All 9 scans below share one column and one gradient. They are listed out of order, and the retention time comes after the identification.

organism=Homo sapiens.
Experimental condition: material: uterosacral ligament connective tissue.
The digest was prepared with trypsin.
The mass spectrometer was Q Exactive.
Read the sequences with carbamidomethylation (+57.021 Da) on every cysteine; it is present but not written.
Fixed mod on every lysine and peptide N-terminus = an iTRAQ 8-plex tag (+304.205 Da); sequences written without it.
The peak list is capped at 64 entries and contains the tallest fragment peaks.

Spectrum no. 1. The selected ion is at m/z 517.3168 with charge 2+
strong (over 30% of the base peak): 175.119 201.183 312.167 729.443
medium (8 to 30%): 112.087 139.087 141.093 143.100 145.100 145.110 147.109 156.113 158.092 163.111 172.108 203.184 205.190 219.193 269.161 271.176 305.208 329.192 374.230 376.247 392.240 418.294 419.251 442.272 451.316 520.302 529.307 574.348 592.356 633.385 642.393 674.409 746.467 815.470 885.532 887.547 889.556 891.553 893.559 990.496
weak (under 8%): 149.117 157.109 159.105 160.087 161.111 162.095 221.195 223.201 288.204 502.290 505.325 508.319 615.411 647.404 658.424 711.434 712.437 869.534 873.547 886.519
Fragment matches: 175.119 y1 | 312.167 y3-NH3 | 329.192 y3 | 158.092 y1-NH3 | 529.307 y5 | 592.356 b3 | 642.393 y6 | 392.240 b1 | 112.087 immonium R-NH3 | 305.208 cleaved tag | 574.348 b3-H2O | 442.272 y4 | 508.319 prec-H2O++ | 157.109 y1-H2O | 505.325 b2
Assignment: SLSLPGR
Assignment confidence: 0.95
Eluted at 29.6 min

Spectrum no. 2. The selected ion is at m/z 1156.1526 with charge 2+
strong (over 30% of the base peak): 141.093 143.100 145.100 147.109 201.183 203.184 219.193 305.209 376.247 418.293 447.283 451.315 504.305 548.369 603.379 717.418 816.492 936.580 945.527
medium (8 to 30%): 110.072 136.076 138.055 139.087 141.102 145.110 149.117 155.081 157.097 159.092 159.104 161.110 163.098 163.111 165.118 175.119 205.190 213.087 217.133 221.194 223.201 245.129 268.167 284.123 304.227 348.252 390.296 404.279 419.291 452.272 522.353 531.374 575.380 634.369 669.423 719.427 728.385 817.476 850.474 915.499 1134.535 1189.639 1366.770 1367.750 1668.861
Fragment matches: 376.247 b1 | 717.418 b5 | 504.305 b3 | 451.315 y1 | 945.527 b7 | 936.580 y6 | 305.209 cleaved tag | 603.379 b4 | 447.283 b2 | 816.492 b6 | 159.092 immonium W | 522.353 y2 | 575.380 a4 | 669.423 y3 | 1189.639 b9 | 419.291 a2 | 1366.770 y9 | 348.252 a1
Assignment: AAGVNVEPFWPGLFAK
Assignment confidence: 0.99
Eluted at 75.3 min

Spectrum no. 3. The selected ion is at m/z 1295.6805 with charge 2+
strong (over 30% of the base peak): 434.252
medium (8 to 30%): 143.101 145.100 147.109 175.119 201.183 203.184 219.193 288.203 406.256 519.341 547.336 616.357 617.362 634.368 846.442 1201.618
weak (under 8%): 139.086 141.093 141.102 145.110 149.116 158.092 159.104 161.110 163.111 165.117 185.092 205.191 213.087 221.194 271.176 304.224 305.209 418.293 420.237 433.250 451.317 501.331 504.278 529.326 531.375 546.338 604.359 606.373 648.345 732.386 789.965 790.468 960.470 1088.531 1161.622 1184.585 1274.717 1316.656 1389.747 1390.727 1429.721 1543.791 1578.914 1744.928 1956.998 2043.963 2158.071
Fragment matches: 434.252 b1 | 547.336 b2 | 617.362 y5 | 634.368 b3 | 1201.618 y10 | 288.203 y2 | 175.119 y1 | 616.357 b3-H2O | 846.442 b5 | 406.256 a1 | 519.341 a2 | 1956.998 y17 | 1316.656 y11 | 606.373 a3 | 1744.928 b13 | 1429.721 y12 | 1389.747 b10 | 1274.717 b9 | 504.278 y4 | 960.470 y8 | 1088.531 y9 | 1161.622 b8 | 271.176 y2-NH3 | 732.386 y6 | 158.092 y1-NH3 | 529.326 b2-H2O | 185.092 int SP | 1184.585 y10-NH3 | 213.087 int PD
Assignment: EISPDTTLLDLQNNDISELR
Assignment confidence: 0.99
Eluted at 67.4 min

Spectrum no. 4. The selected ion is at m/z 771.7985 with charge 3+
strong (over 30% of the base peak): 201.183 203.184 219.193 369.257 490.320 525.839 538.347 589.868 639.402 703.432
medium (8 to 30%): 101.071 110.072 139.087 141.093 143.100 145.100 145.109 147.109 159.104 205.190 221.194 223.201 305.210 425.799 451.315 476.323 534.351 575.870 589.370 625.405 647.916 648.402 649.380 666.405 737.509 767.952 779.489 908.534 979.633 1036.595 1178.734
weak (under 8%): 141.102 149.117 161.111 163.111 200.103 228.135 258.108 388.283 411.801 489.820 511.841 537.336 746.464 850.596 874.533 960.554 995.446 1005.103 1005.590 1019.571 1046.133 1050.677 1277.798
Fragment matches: 589.868 b5++ | 490.320 b3++ | 538.347 y2 | 639.402 b6++ | 703.432 b7++ | 369.257 b1++ | 525.839 b4++ | 451.315 y1 | 767.952 b8++ | 779.489 y4 | 649.380 y3-NH3 | 425.799 b2++ | 737.509 b1 | 666.405 y3 | 305.210 cleaved tag | 908.534 y5 | 101.071 immonium Q | 1178.734 b5 | 979.633 b3 | 1036.595 y6 | 1019.571 y6-NH3 | 258.108 int QE | 1050.677 b4 | 228.135 int QV | 1277.798 b6 | 850.596 b2 | 200.103 int AQ
Assignment: KLEAQVQELQSK
Assignment confidence: 0.99
Eluted at 45.2 min

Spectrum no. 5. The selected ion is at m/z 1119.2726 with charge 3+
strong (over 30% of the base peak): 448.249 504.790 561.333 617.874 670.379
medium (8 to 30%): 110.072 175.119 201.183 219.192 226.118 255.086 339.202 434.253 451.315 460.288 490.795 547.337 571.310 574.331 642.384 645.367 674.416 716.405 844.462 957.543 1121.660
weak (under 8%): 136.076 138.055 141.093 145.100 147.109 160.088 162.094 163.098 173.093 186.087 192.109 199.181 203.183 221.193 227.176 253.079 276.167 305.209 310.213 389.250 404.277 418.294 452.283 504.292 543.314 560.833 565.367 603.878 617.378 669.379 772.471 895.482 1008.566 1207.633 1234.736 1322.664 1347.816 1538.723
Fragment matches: 561.333 b7++ | 504.790 b6++ | 617.874 b8++ | 670.379 b3 | 448.249 b5++ | 571.310 b2 | 716.405 y7 | 844.462 y8 | 674.416 b9++ | 434.253 b1 | 339.202 int PQL | 574.331 y5 | 226.118 int PQ | 175.119 y1 | 645.367 y6 | 957.543 y9 | 1121.660 b7 | 110.072 immonium H | 642.384 a3 | 460.288 y4 | 452.283 int PQLL | 276.167 y2 | 389.250 y3 | 1207.633 y11 | 1234.736 b8 | 305.209 cleaved tag | 136.076 immonium Y | 1008.566 b6 | 1322.664 y12 | 772.471 b11-H2O++ | 895.482 b5 | 543.314 a2 | 227.176 int LL | 565.367 int PQLLL | 199.181 int LL-CO | 1347.816 b9 | 1538.723 y14 | 186.087 int GQ | 173.093 int TA
Assignment: EHVPQLLLLLTAGQSEDSYLQAANALTR
Assignment confidence: 0.99
Eluted at 89.0 min

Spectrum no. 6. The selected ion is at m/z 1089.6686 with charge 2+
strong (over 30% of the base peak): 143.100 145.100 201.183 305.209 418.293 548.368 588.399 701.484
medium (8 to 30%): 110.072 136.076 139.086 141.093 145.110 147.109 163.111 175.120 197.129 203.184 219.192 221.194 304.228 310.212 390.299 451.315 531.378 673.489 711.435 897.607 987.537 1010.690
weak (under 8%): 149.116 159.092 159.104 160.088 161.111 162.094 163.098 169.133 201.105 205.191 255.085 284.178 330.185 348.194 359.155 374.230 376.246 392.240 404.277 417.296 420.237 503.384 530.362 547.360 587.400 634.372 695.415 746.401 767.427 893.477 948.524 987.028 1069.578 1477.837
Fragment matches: 588.399 b3 | 418.293 b1 | 548.368 y2 | 701.484 b4 | 305.209 cleaved tag | 531.378 b2 | 673.489 a4 | 451.315 y1 | 390.299 a1 | 197.129 int PV | 310.212 int IPV | 136.076 immonium Y | 897.607 b6 | 1010.690 b7 | 711.435 y3 | 169.133 int PV-CO | 1477.837 y10 | 503.384 a2 | 1069.578 y6 | 359.155 int TEQ
Assignment: ILGIPVIVTEQYPK
Assignment confidence: 0.99
Eluted at 72.4 min

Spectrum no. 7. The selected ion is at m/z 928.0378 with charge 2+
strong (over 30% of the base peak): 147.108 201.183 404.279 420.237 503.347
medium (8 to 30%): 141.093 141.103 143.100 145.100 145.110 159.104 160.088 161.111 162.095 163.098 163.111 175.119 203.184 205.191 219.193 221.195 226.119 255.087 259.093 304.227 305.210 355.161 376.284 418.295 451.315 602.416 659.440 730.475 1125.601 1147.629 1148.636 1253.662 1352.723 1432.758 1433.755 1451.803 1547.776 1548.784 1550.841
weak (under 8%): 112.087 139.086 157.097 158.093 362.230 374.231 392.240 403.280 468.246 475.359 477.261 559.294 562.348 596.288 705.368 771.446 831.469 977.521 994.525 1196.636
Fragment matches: 404.279 b1 | 503.347 b2 | 305.210 cleaved tag | 175.119 y1 | 1253.662 y12 | 1125.601 y10 | 1451.803 y14 | 376.284 a1 | 1352.723 y13 | 659.440 b4 | 602.416 b3 | 355.161 int PQE | 730.475 b5 | 226.119 int GAP | 475.359 a2 | 1196.636 y11 | 158.093 y1-NH3 | 559.294 y5 | 468.246 int PQEI | 771.446 y7 | 112.087 immonium R-NH3
Assignment: VVVGAPQEIVAANQR
Assignment confidence: 0.99
Eluted at 45.4 min

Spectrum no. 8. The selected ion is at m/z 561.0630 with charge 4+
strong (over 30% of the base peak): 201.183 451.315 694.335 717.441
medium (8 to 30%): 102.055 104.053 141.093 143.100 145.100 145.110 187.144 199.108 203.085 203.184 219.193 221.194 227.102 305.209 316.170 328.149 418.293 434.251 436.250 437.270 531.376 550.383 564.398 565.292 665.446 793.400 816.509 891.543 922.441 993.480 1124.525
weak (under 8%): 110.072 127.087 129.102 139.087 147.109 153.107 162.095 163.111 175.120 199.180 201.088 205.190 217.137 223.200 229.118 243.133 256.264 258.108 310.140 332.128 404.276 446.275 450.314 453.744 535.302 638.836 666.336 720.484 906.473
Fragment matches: 451.315 y1 | 694.335 b3 | 564.398 y2 | 793.400 b4 | 102.055 immonium E | 565.292 b2 | 436.250 b1 | 227.102 int PE | 993.480 b6 | 305.209 cleaved tag | 199.108 int PE-CO | 104.053 immonium M | 891.543 y5 | 665.446 y3 | 922.441 b5 | 328.149 int PET | 203.085 int AM | 437.270 y5-H2O++ | 1124.525 b7 | 310.140 int PET-H2O | 666.336 a3 | 446.275 y5++ | 201.088 int EA | 332.128 int EAM | 229.118 int EV
Assignment: MEEVEAMLLPETLK
Assignment confidence: 0.99
Eluted at 85.1 min

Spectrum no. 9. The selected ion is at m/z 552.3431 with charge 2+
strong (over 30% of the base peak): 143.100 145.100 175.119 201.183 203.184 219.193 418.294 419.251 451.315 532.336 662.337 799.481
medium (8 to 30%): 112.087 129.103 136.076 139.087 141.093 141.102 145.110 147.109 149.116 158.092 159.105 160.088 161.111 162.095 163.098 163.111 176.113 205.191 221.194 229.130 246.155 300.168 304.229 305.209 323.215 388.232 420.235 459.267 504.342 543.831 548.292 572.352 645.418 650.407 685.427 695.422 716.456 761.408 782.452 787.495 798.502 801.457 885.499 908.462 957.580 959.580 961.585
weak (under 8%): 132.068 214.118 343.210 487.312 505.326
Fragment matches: 175.119 y1 | 419.251 b1 | 532.336 b2 | 685.427 y7 | 572.352 y6 | 305.209 cleaved tag | 459.267 y5 | 158.092 y1-NH3 | 645.418 b3 | 229.130 y2-NH3 | 716.456 b4 | 543.831 prec-NH3++ | 504.342 a2 | 787.495 b5 | 300.168 y3-NH3 | 112.087 immonium R-NH3 | 388.232 y4 | 246.155 y2 | 214.118 int AAA
Assignment: NLLAAAAR
Assignment confidence: 0.99
Eluted at 32.3 min